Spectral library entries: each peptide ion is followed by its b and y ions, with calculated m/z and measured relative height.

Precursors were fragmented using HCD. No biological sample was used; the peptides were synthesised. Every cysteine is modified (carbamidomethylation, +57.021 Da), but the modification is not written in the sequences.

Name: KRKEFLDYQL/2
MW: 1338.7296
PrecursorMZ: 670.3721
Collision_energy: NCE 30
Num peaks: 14
132.102 27 y1
260.160 99 y2
285.203 28 b2
401.750 38 b6^2
413.298 20 b3
423.224 51 y3
459.264 181 b7^2
540.795 314 b8^2
542.341 43 b4
604.825 999 b9^2
689.409 56 b5
802.493 152 b6
917.520 504 b7
1080.584 215 b8

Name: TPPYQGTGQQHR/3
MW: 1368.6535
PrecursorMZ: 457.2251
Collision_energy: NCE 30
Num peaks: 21
156.593 8 y2^2
175.119 151 y1
199.108 232 b2
284.651 8 y4^2
312.178 125 y2
313.162 34 y5^2
363.686 28 y6^2
392.196 63 y7^2
440.236 166 y3
456.226 131 y8^2
537.757 237 y9^2
568.295 74 y4
586.284 999 y10^2
587.282 88 b5
625.316 202 y5
634.810 178 y11^2
644.304 17 b6
726.364 92 y6
783.386 415 y7
911.444 305 y8
1074.508 85 y9

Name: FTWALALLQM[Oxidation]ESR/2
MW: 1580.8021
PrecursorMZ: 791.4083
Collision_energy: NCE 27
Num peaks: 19
175.119 75 y1
249.123 106 b2
262.151 74 y2
391.194 80 y3
435.203 140 b3
506.240 347 b4
538.229 214 y4
538.792 92 y9^2
619.324 140 b5
666.288 522 y5
667.350 159 y11^2
690.361 144 b6
779.372 675 y6
803.445 165 b7
892.456 728 y7
963.493 999 y8
1076.577 642 y9
1147.614 311 y10
1333.693 147 y11

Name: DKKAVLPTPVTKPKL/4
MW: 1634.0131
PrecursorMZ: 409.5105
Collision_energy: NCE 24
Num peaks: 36
132.102 36 y1
222.134 4 b4^2
243.176 3 y4^2
244.129 15 b2
260.197 7 y2
271.668 61 b5^2
293.700 10 y5^2
317.527 2 b9^3
327.543 319 y9^3
328.211 511 b6^2
357.250 80 y3
365.238 65 y10^3
372.224 15 b3
376.737 36 b7^2
391.760 493 y7^2
398.260 11 y11^3
427.261 179 b8^2
442.284 95 y8^2
443.261 34 b4
464.638 14 y13^3
475.787 24 b9^2
485.345 17 y4
490.811 999 y9^2
501.980 39 b14^3
525.321 21 b10^2
542.330 91 b5
547.353 92 y10^2
575.845 8 b11^2
586.392 89 y5
596.887 4 y11^2
655.414 56 b6
685.461 18 y6
752.466 3 b7
782.513 227 y7
853.514 9 b8
883.561 12 y8

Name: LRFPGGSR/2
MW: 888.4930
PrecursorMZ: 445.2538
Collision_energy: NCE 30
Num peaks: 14
175.119 337 y1
237.127 140 y5^2
270.192 304 b2
310.661 107 y6^2
314.682 18 b6^2
319.172 14 y3
376.194 105 y4
388.712 149 y7^2
417.261 146 b3
473.247 862 y5
571.335 82 b5
620.315 999 y6
628.357 250 b6
715.389 185 b7

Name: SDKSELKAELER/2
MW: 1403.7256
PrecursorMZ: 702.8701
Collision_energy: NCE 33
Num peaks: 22
175.119 280 y1
203.066 28 b2
304.162 35 y2
331.161 111 b3
373.214 27 y6^2
417.246 183 y3
418.193 156 b4
429.756 27 y7^2
537.793 233 y9^2
546.288 152 y4
547.236 172 b5
601.841 999 y10^2
617.325 661 y5
659.354 109 y11^2
660.320 176 b6
745.420 681 y6
788.415 68 b7
858.504 567 y7
987.547 461 y8
1074.579 934 y9
1202.674 38 y10
1230.621 46 b11